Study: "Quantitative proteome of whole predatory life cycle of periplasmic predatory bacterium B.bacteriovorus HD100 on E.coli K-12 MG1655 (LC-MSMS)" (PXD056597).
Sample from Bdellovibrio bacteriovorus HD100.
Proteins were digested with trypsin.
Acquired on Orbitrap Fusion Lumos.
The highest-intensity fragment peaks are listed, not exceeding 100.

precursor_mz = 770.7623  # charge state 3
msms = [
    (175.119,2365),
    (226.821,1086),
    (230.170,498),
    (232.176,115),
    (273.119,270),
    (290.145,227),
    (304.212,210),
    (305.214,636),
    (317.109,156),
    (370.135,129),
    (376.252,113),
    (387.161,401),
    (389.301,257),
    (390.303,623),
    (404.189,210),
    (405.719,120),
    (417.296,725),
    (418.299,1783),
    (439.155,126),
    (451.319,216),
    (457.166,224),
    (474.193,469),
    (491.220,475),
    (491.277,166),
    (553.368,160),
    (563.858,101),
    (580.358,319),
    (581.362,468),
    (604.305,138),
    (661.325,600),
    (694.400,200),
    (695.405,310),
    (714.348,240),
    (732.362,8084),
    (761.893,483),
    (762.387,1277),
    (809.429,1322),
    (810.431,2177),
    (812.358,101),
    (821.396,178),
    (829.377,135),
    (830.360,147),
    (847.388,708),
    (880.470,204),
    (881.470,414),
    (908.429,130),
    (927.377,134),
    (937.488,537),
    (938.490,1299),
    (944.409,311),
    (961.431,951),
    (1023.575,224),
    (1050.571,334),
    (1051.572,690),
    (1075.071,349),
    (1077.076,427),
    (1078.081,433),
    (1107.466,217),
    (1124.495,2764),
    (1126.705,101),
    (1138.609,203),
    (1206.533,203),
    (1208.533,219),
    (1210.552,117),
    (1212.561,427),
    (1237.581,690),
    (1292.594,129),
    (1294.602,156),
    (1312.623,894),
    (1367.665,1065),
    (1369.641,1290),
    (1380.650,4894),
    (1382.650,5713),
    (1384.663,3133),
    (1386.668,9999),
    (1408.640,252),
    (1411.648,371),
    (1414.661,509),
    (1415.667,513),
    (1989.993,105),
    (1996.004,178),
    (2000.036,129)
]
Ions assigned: y1 +K(tmtpro) 451.319; y4 +NEK(tmtpro) 1126.705; y4²⁺ 563.858; b1 +(tmtpro)-A 376.252; b2 +D 491.277; b5 +NTD 821.396; b6 +S 908.429; tag ion 305.214
Assignment: (tmtpro)-ADNTDSYINEK(tmtpro)K(tmtpro)
Est. probability: 90%
Modified residues: a TMTpro tag on the N-terminus, a TMTpro tag on K11 and a TMTpro tag on K12; Chemical formula: C82[13C]21H167N19[15N]6O33; Bonds covered: 6 of 11; Source protein: Glycine--tRNA ligase (glyQS, Q6MNT9); Protein's organism: Bdellovibrio bacteriovorus; Residues whose order the peaks leave open: N3-D5, Y7-I8, N9-K11
Apparently also in the isolation window: (tmtpro)-LYNDAGISNDR [z=2] - y1 175.119; y2 290.145; y3 404.189; y4 491.220; b2 581.362; y5 604.305; y6 661.325; b3 695.405; y7 732.362; b4 810.431; y8 847.388; b5 881.470; b6 938.490; y9 961.431; b7 1051.572; y10 1124.495; b8 1138.609